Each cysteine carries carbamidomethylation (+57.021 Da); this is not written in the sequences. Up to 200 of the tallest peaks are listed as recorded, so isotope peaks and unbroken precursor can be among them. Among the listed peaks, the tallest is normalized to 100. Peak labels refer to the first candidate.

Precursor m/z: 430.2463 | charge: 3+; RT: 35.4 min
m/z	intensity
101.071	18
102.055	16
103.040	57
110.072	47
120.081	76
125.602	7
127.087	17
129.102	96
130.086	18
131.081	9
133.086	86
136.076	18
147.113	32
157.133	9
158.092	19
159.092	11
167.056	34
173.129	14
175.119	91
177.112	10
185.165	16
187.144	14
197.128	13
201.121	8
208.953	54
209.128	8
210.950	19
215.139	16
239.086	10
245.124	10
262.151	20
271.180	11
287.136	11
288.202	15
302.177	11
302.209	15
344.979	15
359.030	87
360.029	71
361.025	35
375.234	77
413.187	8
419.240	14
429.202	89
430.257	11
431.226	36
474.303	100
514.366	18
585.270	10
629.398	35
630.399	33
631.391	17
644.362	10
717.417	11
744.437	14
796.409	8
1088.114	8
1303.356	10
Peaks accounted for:
m/z 175.12: y1
m/z 262.15: y2
m/z 375.23: y3
m/z 474.30: y4
m/z 717.42: y7
m/z 287.14: b3
m/z 158.09: y1-NH3
m/z 245.12: y2-NH3
m/z 131.08: a2
m/z 101.07: imm(Q)
Rank 1: TGQLATSGVVLSR
Posterior probability: 0.99
Other contenders: none close
Modified residues: none; Matched intensity: 22%; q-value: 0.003; From protein: Large ribosomal subunit protein eL22 (PTTT1_LOCUS20354, A0A8J9S5Z7); Location: 42-54; Organism: Phaeodactylum tricornutum

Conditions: Sample origin: Phaeodactylum tricornutum. Experimental condition: strain: Pt1 CCMP2561; material: cells; time: 7 days. Cleaved with trypsin. Instrument = Q Exactive HF; fragmentation = HCD.